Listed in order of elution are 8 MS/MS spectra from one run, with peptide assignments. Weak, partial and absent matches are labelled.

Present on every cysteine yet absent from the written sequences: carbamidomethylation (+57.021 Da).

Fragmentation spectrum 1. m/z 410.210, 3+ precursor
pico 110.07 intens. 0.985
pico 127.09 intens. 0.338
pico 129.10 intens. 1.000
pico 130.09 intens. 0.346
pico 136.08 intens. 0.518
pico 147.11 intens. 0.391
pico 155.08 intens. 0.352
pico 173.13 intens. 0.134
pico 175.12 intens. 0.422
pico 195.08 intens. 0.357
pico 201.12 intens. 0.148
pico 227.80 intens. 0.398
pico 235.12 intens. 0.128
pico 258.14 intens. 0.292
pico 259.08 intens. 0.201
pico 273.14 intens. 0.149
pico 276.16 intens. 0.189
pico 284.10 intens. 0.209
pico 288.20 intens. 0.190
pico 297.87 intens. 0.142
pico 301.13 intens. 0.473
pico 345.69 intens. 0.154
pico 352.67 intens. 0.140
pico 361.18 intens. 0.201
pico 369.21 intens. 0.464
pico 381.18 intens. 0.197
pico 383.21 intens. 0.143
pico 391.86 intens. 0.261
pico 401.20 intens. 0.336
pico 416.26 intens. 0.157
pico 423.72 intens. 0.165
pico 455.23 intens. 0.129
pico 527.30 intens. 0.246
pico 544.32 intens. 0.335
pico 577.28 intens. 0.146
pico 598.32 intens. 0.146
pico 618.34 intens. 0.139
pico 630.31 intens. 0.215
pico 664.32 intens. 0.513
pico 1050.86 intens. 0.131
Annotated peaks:
| m/z | ion |
|---|---|
| 175.12 | y1 +R |
| 288.20 | y2 +L |
| 416.26 | y3 +Q |
| 129.10 | b2^2 +KK |
| 276.16 | b4^2 +FM[Oxidation] |
Sequence: KKFM[Oxidation]M[Oxidation]DQLR (almost certain, 99%)
Elemental formula: C52H89N15O15S2
Cleavages seen: 5 of 8
From protein: Uncharacterized protein C5orf52 homolog (Q9CR34)

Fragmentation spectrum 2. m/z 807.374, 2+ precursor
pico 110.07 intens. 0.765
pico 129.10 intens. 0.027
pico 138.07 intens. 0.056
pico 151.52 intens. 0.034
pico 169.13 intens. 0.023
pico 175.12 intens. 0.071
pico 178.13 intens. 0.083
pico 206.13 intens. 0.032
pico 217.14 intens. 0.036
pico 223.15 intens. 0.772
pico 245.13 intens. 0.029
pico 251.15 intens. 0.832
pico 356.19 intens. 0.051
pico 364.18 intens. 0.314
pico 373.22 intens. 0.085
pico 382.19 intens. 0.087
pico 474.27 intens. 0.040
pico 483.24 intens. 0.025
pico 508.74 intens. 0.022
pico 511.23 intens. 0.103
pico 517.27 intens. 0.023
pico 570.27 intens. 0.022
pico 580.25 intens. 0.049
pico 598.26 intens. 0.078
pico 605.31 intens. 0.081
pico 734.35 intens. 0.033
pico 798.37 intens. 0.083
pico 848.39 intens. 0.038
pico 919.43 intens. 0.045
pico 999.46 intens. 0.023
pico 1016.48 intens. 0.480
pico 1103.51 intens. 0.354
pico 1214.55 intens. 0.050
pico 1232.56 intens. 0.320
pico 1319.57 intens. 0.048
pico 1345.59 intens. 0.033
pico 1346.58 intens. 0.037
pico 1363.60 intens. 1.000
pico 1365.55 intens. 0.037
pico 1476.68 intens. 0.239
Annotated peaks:
| m/z | ion |
|---|---|
| 175.12 | y1 +R |
| 373.22 | y3 +PT |
| 474.27 | y4 +T |
| 605.31 | y5 +M |
| 734.35 | y6 +E |
| 848.39 | y7 +N |
| 919.43 | y8 +A |
| 1016.48 | y9 +P |
| 508.74 | y9^2 |
| 1103.51 | y10 +S |
| 1232.56 | y11 +E |
| 1363.60 | y12 +M |
| 1476.68 | y13 +L |
| 251.15 | b2 +HL |
| 382.19 | b3 +M |
| 511.23 | b4 +E |
| 598.26 | b5 +S |
| 356.19 | y3-17 |
| 999.46 | y9-17 |
| 1214.55 | y11-18 |
| 1345.59 | y12-18 |
| 1346.58 | y12-17 |
| 364.18 | b3-18 |
| 580.25 | b5-18 |
| 223.15 | a2 |
| 483.24 | a4 |
| 570.27 | a5 |
| 798.37 | parent-18^2 |
| 217.14 | int LM-28 |
| 245.13 | int LM |
| 110.07 | immonium H |
Sequence: HLMESPANEMTPTR (almost certain, 99%)
Elemental formula: C66H108N20O23S2
Cleavages seen: 12 of 13
From protein: Cytosol aminopeptidase (Lap3, Q9CPY7)

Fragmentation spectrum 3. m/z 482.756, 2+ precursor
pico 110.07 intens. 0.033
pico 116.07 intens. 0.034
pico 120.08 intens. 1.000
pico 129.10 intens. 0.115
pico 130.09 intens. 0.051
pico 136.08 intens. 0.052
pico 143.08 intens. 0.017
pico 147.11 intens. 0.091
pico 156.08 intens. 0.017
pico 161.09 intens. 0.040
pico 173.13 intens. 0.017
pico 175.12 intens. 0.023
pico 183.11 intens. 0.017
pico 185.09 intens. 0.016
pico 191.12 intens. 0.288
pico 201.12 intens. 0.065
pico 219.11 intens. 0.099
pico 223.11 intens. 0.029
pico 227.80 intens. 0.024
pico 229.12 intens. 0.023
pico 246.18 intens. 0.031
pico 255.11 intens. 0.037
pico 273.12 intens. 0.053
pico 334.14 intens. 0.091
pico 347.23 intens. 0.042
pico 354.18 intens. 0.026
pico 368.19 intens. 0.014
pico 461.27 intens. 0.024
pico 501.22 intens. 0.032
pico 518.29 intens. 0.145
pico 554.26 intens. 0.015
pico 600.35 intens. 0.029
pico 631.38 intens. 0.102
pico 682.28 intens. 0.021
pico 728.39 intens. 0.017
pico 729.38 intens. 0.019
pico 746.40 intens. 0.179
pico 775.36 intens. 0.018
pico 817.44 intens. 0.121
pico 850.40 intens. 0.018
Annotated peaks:
| m/z | ion |
|---|---|
| 147.11 | y1 +K |
| 246.18 | y2 +V |
| 347.23 | y3 +T |
| 461.27 | y4 +N |
| 518.29 | y5 +G |
| 631.38 | y6 +I |
| 746.40 | y7 +D |
| 817.44 | y8 +A |
| 219.11 | b2 +FA |
| 334.14 | b3 +D |
| 129.10 | y1-18 |
| 130.09 | y1-17 |
| 728.39 | y7-18 |
| 729.38 | y7-17 |
| 191.12 | a2 |
| 173.13 | int TV-28 |
| 183.11 | int TV-18 |
| 201.12 | int TV |
| 229.12 | int DI |
| 255.11 | int GNT-18 |
| 273.12 | int GNT |
| 120.08 | immonium F |
Sequence: FADIGNTVK (almost certain, 99%)
Elemental formula: C43H69N11O14
Cleavages seen: 8 of 8
From protein: Uridine 5'-monophosphate synthase (Umps, P13439)

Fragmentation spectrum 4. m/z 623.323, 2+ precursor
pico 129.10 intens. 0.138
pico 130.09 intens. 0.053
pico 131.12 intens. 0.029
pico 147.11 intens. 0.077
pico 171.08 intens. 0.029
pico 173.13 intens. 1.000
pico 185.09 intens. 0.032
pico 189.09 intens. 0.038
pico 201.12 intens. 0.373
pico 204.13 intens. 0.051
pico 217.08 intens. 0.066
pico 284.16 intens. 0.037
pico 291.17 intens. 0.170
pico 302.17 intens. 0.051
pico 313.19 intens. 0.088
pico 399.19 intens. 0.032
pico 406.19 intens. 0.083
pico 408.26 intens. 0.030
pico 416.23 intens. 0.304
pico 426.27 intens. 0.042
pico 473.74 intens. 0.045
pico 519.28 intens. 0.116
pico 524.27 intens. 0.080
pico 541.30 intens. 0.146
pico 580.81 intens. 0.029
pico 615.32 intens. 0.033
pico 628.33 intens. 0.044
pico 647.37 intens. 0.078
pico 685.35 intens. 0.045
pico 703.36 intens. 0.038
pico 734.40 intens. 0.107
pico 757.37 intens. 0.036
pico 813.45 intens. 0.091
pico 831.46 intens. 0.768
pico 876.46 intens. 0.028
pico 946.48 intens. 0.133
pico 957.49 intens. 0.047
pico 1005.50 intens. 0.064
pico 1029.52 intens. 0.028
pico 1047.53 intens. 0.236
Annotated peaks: none made
Sequence: LQEADQVLSSR (about even, 60%)

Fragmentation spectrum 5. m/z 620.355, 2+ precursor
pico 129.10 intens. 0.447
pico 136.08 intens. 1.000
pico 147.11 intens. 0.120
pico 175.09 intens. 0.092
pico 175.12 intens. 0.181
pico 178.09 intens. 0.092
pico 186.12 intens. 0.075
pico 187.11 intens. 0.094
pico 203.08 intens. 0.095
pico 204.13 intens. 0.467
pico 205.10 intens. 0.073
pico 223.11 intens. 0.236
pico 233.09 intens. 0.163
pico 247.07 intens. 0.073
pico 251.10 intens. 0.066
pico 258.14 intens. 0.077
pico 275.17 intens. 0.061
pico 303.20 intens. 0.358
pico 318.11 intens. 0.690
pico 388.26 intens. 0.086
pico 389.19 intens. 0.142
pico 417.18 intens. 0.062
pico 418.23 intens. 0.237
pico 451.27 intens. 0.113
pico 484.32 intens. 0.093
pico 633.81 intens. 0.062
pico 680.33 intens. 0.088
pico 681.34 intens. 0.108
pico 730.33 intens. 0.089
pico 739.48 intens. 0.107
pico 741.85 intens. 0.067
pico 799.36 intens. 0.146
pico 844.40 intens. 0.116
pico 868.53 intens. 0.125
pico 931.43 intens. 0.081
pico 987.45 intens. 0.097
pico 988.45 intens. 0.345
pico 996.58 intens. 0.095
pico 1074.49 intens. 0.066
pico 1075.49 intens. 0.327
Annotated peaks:
| m/z | ion |
|---|---|
| 175.12 | y1 +R |
| 484.32 | y4 +PLV |
| 739.48 | y7 +AAI |
| 868.53 | y8 +E |
| 996.58 | y9 +Q |
Sequence: DKQEAAIPLVR (highly likely, 85%)
Elemental formula: C54H94N16O17
Cleavages seen: 5 of 10
From protein: Ras GTPase-activating protein 3 (Rasa3, Q60790)
Probably mixed in: YSGSYNDYLR (2+, m/z 619.27): b2 251.10, y3 451.27, y5 680.33, y8 987.45, y9 1074.49

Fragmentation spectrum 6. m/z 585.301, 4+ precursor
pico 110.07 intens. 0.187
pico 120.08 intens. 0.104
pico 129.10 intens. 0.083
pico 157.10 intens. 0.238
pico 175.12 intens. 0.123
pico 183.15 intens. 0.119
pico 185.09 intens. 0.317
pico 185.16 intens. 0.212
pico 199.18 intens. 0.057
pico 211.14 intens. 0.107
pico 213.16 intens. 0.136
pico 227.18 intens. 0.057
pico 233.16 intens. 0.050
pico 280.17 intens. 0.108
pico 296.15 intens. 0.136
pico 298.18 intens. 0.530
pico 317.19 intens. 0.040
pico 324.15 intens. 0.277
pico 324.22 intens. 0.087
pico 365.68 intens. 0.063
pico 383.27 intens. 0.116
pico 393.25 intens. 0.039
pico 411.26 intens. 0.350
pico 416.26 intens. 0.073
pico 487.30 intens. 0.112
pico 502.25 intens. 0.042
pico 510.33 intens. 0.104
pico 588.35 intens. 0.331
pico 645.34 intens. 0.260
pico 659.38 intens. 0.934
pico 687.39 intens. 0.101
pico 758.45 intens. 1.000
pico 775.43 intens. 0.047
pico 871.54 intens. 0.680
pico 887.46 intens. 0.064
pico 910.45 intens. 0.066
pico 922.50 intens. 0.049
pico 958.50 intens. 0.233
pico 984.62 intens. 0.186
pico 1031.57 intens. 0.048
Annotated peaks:
| m/z | ion |
|---|---|
| 175.12 | y1 +R |
| 775.43 | y7 |
| 922.50 | y8 +F |
| 502.25 | b4 |
| 365.68 | b6^2 +LD |
| 910.45 | y16-17^2 |
| 110.07 | immonium H |
| 120.08 | immonium F |
Sequence: HLNHLDISDDKQFTSDIALR (highly likely, 90%)
Elemental formula: C101H160N30O34
Cleavages seen: 5 of 19
From protein: Protein zyg-11 homolog B (Zyg11b, Q3UFS0)
Probably mixed in: SPILVATAVAAR (2+, m/z 584.85): b2 185.09, b3 298.18, y3 317.19, b4 411.26, y4 416.26, y5 487.30, b5 510.33, y6 588.35, y7 659.38, y8 758.45, y9 871.54, y10 984.62

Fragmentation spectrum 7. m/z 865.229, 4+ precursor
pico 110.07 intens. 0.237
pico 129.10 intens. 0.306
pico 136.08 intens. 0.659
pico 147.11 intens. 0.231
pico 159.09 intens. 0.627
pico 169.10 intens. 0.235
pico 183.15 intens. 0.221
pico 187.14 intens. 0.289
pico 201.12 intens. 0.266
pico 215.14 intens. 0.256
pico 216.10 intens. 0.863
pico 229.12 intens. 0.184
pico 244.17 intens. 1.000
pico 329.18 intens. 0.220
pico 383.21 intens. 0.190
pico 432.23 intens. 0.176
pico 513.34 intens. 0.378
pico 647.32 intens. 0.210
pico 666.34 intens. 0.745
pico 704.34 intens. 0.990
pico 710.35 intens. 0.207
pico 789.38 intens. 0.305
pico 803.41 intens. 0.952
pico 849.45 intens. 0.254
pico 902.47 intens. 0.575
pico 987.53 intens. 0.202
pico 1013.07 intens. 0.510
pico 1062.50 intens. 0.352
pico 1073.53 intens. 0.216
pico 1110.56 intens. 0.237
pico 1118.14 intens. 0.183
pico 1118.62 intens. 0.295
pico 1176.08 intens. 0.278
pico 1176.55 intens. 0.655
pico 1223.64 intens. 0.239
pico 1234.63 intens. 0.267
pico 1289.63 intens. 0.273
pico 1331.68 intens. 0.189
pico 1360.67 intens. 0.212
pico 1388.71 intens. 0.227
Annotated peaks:
| m/z | ion |
|---|---|
| 147.11 | y1 +K |
| 513.34 | y5 |
| 1013.07 | y18^2 |
| 1118.14 | y20^2 +PI |
| 215.14 | b2 +IT |
| 1110.56 | b10 |
| 1223.64 | b11 +L |
| 129.10 | y1-18 |
| 383.21 | b3-18 |
| 187.14 | a2 |
| 110.07 | immonium H |
| 136.08 | immonium Y |
| 159.09 | immonium W |
Sequence: ITWLAESTHALPIPAVCVTYEHLITKPVLGK (about even, 60%)

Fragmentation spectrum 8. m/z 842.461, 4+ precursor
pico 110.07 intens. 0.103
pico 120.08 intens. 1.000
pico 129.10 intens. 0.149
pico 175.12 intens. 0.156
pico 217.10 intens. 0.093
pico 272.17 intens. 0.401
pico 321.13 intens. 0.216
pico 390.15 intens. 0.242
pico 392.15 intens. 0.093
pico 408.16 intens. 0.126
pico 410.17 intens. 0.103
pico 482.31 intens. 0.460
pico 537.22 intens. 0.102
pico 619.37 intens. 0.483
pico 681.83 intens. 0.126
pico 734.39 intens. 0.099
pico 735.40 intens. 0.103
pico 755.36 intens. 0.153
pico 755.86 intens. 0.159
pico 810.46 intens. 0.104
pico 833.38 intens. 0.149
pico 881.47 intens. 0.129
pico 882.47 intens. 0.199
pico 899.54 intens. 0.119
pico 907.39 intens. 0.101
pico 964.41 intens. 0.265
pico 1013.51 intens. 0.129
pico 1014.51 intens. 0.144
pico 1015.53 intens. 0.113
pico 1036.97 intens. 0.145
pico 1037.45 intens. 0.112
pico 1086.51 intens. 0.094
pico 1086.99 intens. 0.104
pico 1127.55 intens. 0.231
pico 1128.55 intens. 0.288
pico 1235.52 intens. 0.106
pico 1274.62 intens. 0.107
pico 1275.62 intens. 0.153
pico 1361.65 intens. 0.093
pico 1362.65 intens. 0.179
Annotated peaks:
| m/z | ion |
|---|---|
| 175.12 | y1 +R |
| 810.46 | y8 |
| 899.54 | b8 |
| 110.07 | immonium H |
| 120.08 | immonium F |
Sequence: SVFKPIVQIAVIESSESLDCQLLAVTHAGVR (about even, 50%) or QMFFVISLDPPIKQGQTRYHFLILLFSK (less likely, 5%)

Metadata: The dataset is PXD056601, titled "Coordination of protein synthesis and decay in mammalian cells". The sample analysed here came from Mus musculus. Protease for the digest: trypsin. Instrument and fragmentation method: Orbitrap Exploris 480, HCD.